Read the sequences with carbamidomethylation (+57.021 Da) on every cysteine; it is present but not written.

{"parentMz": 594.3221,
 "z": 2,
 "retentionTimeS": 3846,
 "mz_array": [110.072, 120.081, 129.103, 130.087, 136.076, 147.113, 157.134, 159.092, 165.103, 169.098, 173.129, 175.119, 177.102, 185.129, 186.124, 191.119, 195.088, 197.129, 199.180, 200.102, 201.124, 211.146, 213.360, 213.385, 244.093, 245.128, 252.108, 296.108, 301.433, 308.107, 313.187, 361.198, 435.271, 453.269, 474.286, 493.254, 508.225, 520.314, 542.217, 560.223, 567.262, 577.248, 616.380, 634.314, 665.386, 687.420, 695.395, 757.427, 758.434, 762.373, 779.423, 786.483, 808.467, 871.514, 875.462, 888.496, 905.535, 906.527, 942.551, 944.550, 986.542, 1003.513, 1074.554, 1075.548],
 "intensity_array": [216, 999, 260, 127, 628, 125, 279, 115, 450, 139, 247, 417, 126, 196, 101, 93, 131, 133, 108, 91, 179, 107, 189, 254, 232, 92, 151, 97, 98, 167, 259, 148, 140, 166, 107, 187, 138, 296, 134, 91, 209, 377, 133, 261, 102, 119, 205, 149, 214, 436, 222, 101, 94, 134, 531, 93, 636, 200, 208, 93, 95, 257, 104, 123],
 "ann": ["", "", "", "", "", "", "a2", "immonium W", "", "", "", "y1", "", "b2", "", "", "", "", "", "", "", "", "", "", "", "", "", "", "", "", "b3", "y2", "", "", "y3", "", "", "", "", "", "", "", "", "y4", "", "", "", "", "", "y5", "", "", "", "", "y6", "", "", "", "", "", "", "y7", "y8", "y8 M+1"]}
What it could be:
1. LAQLQCLWR | 0.99
Precursor error: +1.3 ppm
Bonds covered: 8 of 8
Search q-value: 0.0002
Stretches of unproven order: none

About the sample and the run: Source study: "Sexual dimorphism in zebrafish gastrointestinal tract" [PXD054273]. In terms of species, the sample is from Danio rerio. The sample: material: gastrointestinal tract. Digest: trypsin. Mass spectrometer: Q Exactive HF. Fragmentation method: HCD.